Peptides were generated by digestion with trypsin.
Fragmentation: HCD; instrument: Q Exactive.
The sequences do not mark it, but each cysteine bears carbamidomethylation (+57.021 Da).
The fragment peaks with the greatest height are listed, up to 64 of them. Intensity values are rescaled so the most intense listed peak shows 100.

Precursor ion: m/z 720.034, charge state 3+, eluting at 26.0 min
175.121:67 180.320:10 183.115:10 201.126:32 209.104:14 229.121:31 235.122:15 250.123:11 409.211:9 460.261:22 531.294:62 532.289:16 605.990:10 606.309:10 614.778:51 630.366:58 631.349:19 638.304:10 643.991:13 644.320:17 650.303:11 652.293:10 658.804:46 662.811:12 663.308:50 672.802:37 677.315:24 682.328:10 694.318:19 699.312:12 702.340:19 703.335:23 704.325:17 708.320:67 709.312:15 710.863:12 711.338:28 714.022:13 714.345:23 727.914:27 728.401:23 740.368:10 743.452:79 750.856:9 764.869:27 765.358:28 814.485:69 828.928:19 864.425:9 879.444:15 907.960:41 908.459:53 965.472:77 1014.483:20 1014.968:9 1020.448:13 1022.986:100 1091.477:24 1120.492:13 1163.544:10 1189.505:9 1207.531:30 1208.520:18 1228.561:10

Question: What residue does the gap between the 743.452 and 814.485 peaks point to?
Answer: It works out to 71.033, which fits alanine (A) (residue mass 71.037).

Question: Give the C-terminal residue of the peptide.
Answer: Arginine, written R.

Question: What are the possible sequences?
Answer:
1. IDDGTSDRPYSHALVAGIDR [very strong]

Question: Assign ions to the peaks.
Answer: y1 at 175.121 | y4 at 460.261 | y5 at 531.294 | y6 at 630.366 | y7 at 743.452 | y8 at 814.485 | y13++ at 727.914 | y15++ at 828.928 | y16++ at 879.444 | y17++ at 907.960 | y18++ at 965.472 | y18+++ at 643.991 | y19++ at 1022.986 | b2 at 229.121 | b10 at 1120.492 | b11 at 1207.531 | b12++ at 672.802 | b13++ at 708.320 | b14++ at 764.869 | y19-NH3++ at 1014.483 | b11-H2O at 1189.505 | b13-H2O++ at 699.312 | a2 at 201.126 | prec-H2O+++ at 714.022 | prec-NH3+++ at 714.345 | int HA at 209.104 | y18+++ M+1 at 644.320 | y17++ M+1 at 908.459